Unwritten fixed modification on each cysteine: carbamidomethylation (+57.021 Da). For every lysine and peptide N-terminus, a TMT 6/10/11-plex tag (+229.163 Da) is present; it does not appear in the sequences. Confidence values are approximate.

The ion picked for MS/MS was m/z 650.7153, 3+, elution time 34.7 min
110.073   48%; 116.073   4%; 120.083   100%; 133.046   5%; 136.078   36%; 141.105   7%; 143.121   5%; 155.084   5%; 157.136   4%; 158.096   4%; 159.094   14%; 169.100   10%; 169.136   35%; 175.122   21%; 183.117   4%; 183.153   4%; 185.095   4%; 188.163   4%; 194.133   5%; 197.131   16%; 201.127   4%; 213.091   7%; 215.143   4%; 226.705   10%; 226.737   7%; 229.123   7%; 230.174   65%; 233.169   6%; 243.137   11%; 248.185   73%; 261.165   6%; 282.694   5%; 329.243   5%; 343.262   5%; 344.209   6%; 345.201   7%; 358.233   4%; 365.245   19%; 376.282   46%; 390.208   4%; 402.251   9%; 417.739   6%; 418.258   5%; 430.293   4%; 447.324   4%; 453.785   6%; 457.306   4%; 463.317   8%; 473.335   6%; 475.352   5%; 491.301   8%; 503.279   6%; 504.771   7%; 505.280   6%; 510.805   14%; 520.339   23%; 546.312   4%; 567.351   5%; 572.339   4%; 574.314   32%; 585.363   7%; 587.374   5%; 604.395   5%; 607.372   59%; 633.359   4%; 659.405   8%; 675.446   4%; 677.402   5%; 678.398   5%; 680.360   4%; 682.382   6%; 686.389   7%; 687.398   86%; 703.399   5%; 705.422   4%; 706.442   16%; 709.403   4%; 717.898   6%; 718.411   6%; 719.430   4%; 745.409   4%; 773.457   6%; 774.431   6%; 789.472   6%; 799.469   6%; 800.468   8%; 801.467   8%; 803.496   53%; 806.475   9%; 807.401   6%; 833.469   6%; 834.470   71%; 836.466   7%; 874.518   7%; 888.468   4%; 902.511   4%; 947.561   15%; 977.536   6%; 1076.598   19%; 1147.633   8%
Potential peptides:
1) DTGALFLEAPVSGSK - very strong, 99%
Molecular formula: C82[13C]8H146N18[15N]2O27; Calculated mass: 1949.0875 Da; Error: +18.7 ppm; Share of listed intensity explained: 57%; Backbone bonds with an ion: 13 of 14; Measured neutral mass: 1949.124 Da; Order not fixed by the main ion series: T2-G3
Matched peaks: y1 at 376.282 | y2 at 463.317 | y3 at 520.339 | y4 at 607.372 | y5 at 706.442 | y6 at 803.496 | y6^2 at 402.251 | b1 at 345.201 | b3 at 503.279 | b4 at 574.314 | b5 at 687.398 | b6 at 834.470 | b7 at 947.561 | b8 at 1076.598 | b9 at 1147.633 | a2 at 418.258 | a4 at 546.312 | a5 at 659.405 | a6 at 806.475 | int. AP-CO at 141.105 | int. AP at 169.100 | int. PV-CO at 169.136 | int. PV at 197.131 | int. LE-CO at 215.143 | int. LF-CO at 233.169 | int. LE at 243.137 | int. LF at 261.165 | int. FLE at 390.208 | immonium F at 120.083 | intact tag at 230.174

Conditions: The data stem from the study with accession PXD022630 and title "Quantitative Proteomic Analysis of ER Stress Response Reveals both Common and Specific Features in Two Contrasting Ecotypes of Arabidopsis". Sampled organism(s): Arabidopsis thaliana. The study compares the proteome response to endoplasmic reticulum stress, induced by tunicamycin, in seedlings of two Arabidopsis ecotypes (Col and Ler) differing in stress sensitivity, with a bzip28 bzip60 double mutant in the Col background as a further control. Untreated and treated seedlings were analysed in three biological replicates using TMT isobaric labelling, so each run holds a mix of conditions. Whole 9-day-old seedlings treated 12 h with 5 µg/mL tunicamycin or untreated; urea lysis, TCA precipitation, trypsin digestion, TMT labelling, high-pH reverse-phase fractionation, nanoLC-MS/MS on Q Exactive Plus. Recorded for this sample: material: whole seedlings. Proteolytic enzyme: trypsin. The peptide ions were fragmented by HCD.